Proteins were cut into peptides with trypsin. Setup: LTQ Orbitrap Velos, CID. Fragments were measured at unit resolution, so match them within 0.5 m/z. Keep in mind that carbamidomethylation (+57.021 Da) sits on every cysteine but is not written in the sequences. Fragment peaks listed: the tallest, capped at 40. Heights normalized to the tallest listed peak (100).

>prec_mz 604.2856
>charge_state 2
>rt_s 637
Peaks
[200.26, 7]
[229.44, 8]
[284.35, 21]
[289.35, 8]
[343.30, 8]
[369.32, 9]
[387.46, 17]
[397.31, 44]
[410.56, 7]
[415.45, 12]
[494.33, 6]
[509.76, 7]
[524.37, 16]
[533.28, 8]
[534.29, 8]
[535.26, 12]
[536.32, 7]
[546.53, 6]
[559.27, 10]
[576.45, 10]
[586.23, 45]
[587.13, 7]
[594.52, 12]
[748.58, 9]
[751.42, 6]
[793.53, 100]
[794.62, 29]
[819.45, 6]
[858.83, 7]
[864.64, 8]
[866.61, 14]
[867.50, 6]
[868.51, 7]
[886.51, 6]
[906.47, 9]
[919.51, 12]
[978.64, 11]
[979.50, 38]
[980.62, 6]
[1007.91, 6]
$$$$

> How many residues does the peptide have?
10 residues in total.

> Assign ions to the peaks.
- y(2), 289.35
- y(4), 533.28
- y(6), 793.53
- y(7), 906.47
- b(4), 415.45
- b(8), 919.51
- b(3)-H2O, 284.35
- b(5)-H2O, 494.33
- a(4) or y(3)-NH3, 387.46
- y(6)^2+ or b(4)-H2O, 397.31
- y(6) iso1, 794.62

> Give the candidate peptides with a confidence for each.
AETLPYEDNR (confidence 99%)